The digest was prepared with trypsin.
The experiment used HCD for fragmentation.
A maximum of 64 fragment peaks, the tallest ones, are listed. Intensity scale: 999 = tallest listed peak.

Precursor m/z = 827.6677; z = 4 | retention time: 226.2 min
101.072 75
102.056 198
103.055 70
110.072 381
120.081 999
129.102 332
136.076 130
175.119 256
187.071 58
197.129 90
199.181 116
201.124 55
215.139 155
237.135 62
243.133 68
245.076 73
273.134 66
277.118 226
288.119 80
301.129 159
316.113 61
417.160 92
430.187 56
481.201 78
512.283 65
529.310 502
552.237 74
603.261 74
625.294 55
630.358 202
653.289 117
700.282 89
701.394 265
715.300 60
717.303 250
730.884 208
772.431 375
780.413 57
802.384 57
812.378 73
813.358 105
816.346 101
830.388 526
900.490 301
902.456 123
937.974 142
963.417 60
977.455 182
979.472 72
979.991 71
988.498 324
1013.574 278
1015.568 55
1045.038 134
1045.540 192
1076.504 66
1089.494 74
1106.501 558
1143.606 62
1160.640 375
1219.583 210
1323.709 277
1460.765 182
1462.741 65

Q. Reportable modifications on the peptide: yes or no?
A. No, none.

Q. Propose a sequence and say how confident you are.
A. KSEEENLFEIITADEVHYFLQAATPKER - firm

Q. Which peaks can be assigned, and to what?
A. immonium F 120.081, b(9) 1106.501, b(7) 830.388, y(4) 529.310, immonium H 110.072, y(7) 772.431, y(10) 1160.640, y(17)++ 988.498, y(8) 900.490, y(9) 1013.574, y(11) 1323.709, y(6) 701.394, y(1) 175.119, b(6) 717.303, int(FE) 277.118, b(10) 1219.583, y(12)++ 730.884, y(5) 630.358, immonium E 102.056, y(18)++ iso1 1045.540, b(8) 977.455, y(12) 1460.765, int(HY) 301.129, int(IT) 215.139, y(16)++ 937.974, y(18)++ 1045.038, immonium Y 136.076, y(15)++ 902.456, b(7)-NH3 813.358, int(TADE) 417.160, int(IT-H2O) 197.129, b(6)-NH3 700.282, int(TAD) 288.119, int(DEVH) 481.201, immonium Q 101.072, b(5) 603.261, int(DE) 245.076, b(7)-H2O 812.378, y(17)-NH3++ 979.991, int(EI) 243.133, int(HY-CO) 273.134, y(4)-NH3 512.283, int(VH) 237.135, y(10)-NH3 1143.606, int(ADE) 316.113, int(AD) 187.071, y(13)++ 780.413

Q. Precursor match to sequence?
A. The expected m/z is 827.6675, making the error +0.3 ppm.